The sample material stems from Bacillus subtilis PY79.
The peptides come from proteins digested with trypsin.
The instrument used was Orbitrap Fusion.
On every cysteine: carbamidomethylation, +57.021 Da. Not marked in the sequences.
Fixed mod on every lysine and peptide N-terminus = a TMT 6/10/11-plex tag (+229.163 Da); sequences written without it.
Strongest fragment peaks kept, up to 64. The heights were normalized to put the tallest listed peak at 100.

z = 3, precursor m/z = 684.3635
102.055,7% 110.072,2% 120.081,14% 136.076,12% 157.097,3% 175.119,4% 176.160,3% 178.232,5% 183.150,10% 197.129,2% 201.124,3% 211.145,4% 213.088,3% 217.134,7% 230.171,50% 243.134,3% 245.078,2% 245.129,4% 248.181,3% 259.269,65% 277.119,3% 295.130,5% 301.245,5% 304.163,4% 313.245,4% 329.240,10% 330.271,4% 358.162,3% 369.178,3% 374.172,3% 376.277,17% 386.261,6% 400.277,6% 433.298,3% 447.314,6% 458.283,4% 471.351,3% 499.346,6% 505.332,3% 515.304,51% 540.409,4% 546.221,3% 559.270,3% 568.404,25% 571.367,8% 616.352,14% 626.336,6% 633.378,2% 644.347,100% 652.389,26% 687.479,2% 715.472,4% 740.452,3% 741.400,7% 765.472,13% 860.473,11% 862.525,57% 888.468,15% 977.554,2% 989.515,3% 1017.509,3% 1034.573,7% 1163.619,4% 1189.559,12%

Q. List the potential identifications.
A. VADEPFEGDPLKFE
Probability correct: 99%

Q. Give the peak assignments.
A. {"b4+": 644.347, "y5+": 862.525, "b3+": 515.304, "cleaved tag": 230.171, "y3+": 652.389, "internal-PLK": 568.404, "b6+": 888.468, "a4+": 616.352, "Imm-F": 120.081, "y4+": 765.472, "b9+": 1189.559, "a6+": 860.473, "b1+": 329.240, "internal-PL-CO": 183.150, "Imm-E": 102.055, "b5+": 741.400, "y7+": 1034.573, "internal-PF-CO": 217.134, "b2+": 400.277, "b4-H2O+": 626.336, "y2+": 295.130, "a1+": 301.245, "internal-PL": 211.145, "internal-PF": 245.129, "internal-PLKF": 715.472, "y8+": 1163.619, "internal-LK": 471.351, "internal-PFEGD": 546.221, "internal-KF": 505.332, "internal-EPF": 374.172, "internal-DP": 213.088, "b7+": 1017.509, "y2-H2O+": 277.119, "a7+": 989.515, "y6+": 977.554, "internal-DE": 245.078}

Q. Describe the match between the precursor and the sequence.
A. Compared with the calculated m/z (684.3628), the error amounts to +1.1 ppm.

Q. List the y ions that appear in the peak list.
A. y2, y3, y4, y5, y6, y7 and y8.

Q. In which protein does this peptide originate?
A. Ferredoxin (fer, P50727), residues 69 to 82.

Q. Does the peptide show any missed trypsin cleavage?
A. The number of missed sites is 1: after K12.